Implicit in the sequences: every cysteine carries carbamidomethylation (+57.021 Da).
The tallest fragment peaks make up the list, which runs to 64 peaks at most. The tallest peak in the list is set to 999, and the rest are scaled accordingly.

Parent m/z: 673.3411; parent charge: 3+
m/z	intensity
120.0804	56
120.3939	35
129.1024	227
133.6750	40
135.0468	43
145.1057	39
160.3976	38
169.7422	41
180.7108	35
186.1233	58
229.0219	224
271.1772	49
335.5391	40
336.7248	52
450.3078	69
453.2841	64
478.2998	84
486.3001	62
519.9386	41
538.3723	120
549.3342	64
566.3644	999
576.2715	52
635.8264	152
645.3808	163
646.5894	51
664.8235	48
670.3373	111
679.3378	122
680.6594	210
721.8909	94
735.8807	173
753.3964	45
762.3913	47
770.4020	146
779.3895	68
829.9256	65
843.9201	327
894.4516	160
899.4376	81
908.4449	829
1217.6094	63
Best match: KRRQLEESQDSLSEELA (0.90)
Mods: none | Molecular formula: C82H140N26O33 | Precursor error: -3.0 ppm | Bonds covered: 6 of 16 | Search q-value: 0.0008 | From protein: Kinesin heavy chain isoform 5C (KIF5C, O60282) | Location: 653-669 | Species: Homo sapiens | Observed mass: 2017.001 Da
Marked peaks: 635.8264: b10(2+); 670.3373: b11-H2O(2+); 679.3378: b11(2+); 735.8807: b12(2+); 770.4020: b13-H2O(2+); 779.3895: b13(2+); 843.9201: b14(2+); 899.4376: b15-H2O(2+); 908.4449: b15(2+)

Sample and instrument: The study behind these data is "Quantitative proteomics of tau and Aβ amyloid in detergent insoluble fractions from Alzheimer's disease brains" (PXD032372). Organism: Homo sapiens. Protease for the digest: Lys-N. The instrument was Orbitrap Eclipse, and the fragmentation method was HCD.